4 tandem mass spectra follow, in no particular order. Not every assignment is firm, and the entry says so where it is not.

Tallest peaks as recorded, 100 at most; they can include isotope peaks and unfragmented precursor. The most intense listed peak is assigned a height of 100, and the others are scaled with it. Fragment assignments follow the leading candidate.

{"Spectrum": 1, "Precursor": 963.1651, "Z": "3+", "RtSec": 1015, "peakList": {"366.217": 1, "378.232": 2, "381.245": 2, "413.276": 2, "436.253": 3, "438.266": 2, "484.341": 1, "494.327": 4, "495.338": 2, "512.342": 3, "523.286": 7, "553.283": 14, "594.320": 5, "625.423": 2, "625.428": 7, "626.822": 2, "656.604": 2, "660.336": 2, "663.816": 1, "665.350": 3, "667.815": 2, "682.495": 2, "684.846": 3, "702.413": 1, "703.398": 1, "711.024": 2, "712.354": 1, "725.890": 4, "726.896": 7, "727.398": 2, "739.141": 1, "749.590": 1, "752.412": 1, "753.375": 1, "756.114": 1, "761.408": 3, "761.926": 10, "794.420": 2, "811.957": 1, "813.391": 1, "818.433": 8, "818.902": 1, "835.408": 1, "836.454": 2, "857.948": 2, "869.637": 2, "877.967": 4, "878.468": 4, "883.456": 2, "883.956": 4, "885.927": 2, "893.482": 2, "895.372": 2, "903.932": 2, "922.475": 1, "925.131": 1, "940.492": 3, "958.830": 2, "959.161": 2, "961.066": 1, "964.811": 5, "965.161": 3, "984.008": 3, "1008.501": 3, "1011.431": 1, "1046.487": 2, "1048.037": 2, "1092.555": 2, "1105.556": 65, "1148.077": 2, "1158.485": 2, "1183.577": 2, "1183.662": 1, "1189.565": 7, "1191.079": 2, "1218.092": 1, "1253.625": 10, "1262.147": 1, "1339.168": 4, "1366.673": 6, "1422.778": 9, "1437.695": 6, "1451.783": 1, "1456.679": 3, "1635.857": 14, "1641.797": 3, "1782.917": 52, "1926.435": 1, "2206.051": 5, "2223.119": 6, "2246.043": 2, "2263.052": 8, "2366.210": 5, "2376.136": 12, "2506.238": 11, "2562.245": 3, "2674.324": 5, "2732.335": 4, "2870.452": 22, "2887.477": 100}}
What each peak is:
  436.25 y4
  523.29 y5
  594.32 y6
  665.35 y7
  1008.50 y10
  1105.56 y11
  553.28 y11^2
  626.82 y12^2
  1366.67 y13
  1437.70 y14
  1641.80 y16
  1046.49 y20^2
  2206.05 y21
  2263.05 y22
  2376.14 y23
  2562.25 y25
  413.28 b4
  512.34 b5
  625.43 b6
  725.89 b14^2
  761.41 b15^2
  1635.86 b16
  818.43 b16^2
  1782.92 b17
  940.49 b18^2
  984.01 b19^2
  1048.04 b20^2
  2223.12 b21
  1262.15 b25^2
  2246.04 y22-17
  494.33 b5-18
  752.41 b15-18^2
  883.46 b17-17^2
  1218.09 b24-17^2
  2506.24 b25-17
  1253.63 b25-17^2
  2887.48 parent
Ranking:
1) VLLSVLGNH[Carbamidomethyl]QGAGFANFPSQQAASAFAK [leaning]

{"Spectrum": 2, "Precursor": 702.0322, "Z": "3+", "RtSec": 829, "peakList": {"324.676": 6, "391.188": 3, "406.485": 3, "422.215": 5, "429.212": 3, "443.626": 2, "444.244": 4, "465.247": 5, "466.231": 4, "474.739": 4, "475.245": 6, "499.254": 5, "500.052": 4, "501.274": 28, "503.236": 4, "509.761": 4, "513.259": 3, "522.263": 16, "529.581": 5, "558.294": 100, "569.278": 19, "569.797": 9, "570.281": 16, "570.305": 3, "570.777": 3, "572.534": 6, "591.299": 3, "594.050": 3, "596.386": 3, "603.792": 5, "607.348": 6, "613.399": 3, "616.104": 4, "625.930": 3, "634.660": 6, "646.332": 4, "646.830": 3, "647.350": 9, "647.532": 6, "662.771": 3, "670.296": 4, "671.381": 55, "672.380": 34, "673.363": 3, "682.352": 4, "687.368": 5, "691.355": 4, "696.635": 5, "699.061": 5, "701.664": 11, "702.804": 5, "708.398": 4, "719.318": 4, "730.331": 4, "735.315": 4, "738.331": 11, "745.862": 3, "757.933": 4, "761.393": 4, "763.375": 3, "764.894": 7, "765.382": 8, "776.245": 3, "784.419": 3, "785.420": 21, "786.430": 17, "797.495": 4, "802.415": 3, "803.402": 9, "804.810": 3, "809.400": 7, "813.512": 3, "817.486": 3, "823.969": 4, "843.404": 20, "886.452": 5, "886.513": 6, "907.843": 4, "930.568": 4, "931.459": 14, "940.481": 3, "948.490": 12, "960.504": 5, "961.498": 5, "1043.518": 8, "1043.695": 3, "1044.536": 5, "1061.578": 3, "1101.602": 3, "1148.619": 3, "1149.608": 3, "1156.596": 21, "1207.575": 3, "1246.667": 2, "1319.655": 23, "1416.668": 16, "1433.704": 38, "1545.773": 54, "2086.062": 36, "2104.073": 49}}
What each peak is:
  501.27 y5
  558.29 y6
  671.38 y7
  785.42 y8
  948.49 y9
  474.74 y9^2
  1061.58 y10
  1148.62 y11
  730.33 b6
  843.40 b7
  1043.52 b9
  522.26 b9^2
  1156.60 b10
  1319.66 b11
  1433.70 b12
  802.42 b14^2
  886.45 b16^2
  931.46 y9-17
  466.23 y9-17^2
  1044.54 y10-17
  513.26 b9-18^2
  569.80 b10-18^2
  1416.67 b12-17
  764.89 b13-18^2
  765.38 b13-17^2
  2104.07 parent
  672.38 y7 M+1
  786.43 y8 M+1
Ranking:
1) ANM[Oxidation]PD[Carbamidomethyl]KIISLYNIGPAASR [doubtful]
2) ANM[Oxidation]PDK[Carbamidomethyl]IISLYNIGPAASR [doubtful]

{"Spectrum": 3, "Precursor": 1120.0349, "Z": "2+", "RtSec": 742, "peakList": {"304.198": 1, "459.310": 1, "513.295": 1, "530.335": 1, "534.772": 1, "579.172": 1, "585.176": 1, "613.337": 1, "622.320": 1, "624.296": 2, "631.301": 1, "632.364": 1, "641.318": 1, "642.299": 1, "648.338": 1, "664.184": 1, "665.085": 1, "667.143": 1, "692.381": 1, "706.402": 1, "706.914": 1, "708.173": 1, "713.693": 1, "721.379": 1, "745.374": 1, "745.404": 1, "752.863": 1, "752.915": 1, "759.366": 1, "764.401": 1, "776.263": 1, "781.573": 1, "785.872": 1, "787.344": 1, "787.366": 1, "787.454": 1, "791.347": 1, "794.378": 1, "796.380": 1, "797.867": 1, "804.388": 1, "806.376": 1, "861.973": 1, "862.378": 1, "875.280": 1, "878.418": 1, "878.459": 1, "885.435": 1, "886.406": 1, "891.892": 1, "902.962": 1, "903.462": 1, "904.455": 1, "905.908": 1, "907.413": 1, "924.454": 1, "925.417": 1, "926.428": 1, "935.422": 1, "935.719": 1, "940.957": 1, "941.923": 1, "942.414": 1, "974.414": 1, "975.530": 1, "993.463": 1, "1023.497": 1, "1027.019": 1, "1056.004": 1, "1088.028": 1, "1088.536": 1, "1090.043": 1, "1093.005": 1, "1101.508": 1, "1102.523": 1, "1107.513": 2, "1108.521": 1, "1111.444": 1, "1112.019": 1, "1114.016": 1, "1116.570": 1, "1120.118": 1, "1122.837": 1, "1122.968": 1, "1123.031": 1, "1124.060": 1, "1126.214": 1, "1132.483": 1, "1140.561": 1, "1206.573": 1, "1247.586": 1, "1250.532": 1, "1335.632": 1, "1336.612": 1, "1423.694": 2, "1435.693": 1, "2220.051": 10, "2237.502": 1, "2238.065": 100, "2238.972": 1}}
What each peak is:
  530.34 y5
  764.40 y7
  993.46 y9
  1107.51 y10
  1206.57 y11
  1335.63 y12
  1027.02 y19^2
  641.32 b7
  804.39 b8
  903.46 b9
  513.30 y5-17
  624.30 b7-17
  787.37 b8-17
  885.44 b9-18
  2238.07 parent
  1108.52 y10 M+1
Ranking:
1) QGPTSVAYVEVNNN[Deamidated]SM[Oxidation]LNVGK as its M+1 isotope [tentative]

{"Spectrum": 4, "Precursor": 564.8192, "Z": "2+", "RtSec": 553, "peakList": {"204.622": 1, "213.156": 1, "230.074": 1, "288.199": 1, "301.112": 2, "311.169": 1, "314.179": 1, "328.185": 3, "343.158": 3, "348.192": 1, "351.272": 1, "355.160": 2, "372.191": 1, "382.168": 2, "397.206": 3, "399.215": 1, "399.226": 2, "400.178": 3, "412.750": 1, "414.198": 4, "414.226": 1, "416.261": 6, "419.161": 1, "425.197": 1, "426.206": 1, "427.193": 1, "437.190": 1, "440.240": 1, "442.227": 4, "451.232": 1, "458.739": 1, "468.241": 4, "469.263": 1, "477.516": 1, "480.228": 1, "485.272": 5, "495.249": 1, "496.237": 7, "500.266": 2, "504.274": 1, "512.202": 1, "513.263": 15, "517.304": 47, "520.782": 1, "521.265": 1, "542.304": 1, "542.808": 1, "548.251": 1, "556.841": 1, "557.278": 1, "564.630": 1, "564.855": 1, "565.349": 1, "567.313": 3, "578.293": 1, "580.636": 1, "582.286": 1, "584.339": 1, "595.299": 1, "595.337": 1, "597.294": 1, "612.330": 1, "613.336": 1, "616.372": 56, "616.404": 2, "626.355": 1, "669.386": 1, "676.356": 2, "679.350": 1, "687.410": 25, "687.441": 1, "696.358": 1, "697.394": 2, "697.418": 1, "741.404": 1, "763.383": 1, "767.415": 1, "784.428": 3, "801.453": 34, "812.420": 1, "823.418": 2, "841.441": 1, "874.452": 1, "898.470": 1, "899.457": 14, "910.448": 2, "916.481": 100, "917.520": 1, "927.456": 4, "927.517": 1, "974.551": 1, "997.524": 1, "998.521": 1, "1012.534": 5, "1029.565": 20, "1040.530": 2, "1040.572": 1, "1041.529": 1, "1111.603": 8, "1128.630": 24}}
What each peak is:
  288.20 y2
  416.26 y3
  517.30 y4
  616.37 y5
  687.41 y6
  801.45 y7
  916.48 y8
  458.74 y8^2
  1029.57 y9
  213.16 b2
  328.19 b3
  442.23 b4
  513.26 b5
  612.33 b6
  841.44 b8
  399.23 y3-17
  784.43 y7-17
  898.47 y8-18
  899.46 y8-17
  1012.53 y9-17
  425.20 b4-17
  495.25 b5-18
  496.24 b5-17
  595.30 b6-17
  696.36 b7-17
  823.42 b8-18
  485.27 a5
  584.34 a6
  1128.63 parent
  230.07 int DN
  301.11 int DNA
  343.16 int LDN
  400.18 int DNAV
  414.20 int LDNA
Ranking:
1) VLDNAVTQIR [confident]
Chemical formula: C48H85N15O16; Precursor mass error: -5.3 ppm; Cleavages seen: 8 of 9

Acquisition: Protease for the digest: trypsin. Note that the data were acquired on timsTOF Pro with CID fragmentation.